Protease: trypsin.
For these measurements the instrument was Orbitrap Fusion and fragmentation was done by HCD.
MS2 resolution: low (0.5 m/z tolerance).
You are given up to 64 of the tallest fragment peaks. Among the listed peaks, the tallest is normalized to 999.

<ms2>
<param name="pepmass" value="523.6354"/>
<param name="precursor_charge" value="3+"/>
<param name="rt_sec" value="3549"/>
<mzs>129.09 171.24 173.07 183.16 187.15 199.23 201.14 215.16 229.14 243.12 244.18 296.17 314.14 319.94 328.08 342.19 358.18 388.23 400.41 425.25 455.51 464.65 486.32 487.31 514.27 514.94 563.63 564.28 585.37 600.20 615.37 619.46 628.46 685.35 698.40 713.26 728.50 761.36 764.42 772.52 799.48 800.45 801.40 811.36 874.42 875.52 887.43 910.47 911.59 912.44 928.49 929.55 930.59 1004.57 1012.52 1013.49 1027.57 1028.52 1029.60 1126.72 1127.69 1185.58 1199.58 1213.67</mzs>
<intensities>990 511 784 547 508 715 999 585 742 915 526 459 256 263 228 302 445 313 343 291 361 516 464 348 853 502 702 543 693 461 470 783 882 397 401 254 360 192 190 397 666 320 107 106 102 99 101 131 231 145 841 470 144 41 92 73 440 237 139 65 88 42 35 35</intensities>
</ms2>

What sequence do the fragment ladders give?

The precursor m/z of 523.6354 at charge 3+ translates to a neutral mass of 1567.884 Da.

y series, reading in from the C-terminus, initial value water plus a proton (19.018):
y2 244.18: +225.16 = possibly K/Q + P
y3 358.18: +114.00 = N
y4 486.32: +128.14 = K/Q
y5 585.37: +99.05 = V
y6 698.40: +113.03 = L/I
y7 799.48: +101.08 = T
y8 928.49: +129.01 = E
y9 1027.57: +99.08 = V
y10 1126.72: +99.15 = V
From the final y ion to the whole peptide (MH+): 442.17 = an unresolved gap

The b series goes from the N-terminus, and its starting value is a proton (1.007):
b2 201.14: +200.13 = possibly A + E, or C + P, or L/I + S, or T + V
b3 314.14: +113.00 = L/I

Given the precursor mass, the b ion at 314.14 and the y ion at 1126.72 break bonds that are 129.04 apart: E

Partial sequence: [gap 200.13]LEVVETLV(K/Q)N[gap 225.16]. I and L are not distinguished.

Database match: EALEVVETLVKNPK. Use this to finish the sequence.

200.13 = EA (calculated 200.080)
225.16 = PK (calculated 225.148)
Whole peptide: calculated 1567.882 Da, measured 1567.884.

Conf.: 0.99
Assignments: y1-H2O = 129.09, a2 = 173.07, b2 = 201.14, y2 = 244.18, b3-H2O = 296.17, b3 = 314.14, y3 = 358.18, y7 2+ = 400.41, b4-H2O = 425.25, y8 2+ = 464.65, y4 = 486.32, y9 2+ = 514.27, y10 2+ = 564.28, y5 = 585.37, y11 2+ = 628.46, y12 2+ = 685.35, y6 = 698.40, y7 = 799.48, y7 M+1 = 800.45, y8-NH3 = 911.59, y8-NH3 M+1 = 912.44, y8 = 928.49, y8 M+1 = 929.55, y9 = 1027.57, y9 M+1 = 1028.52, y10 = 1126.72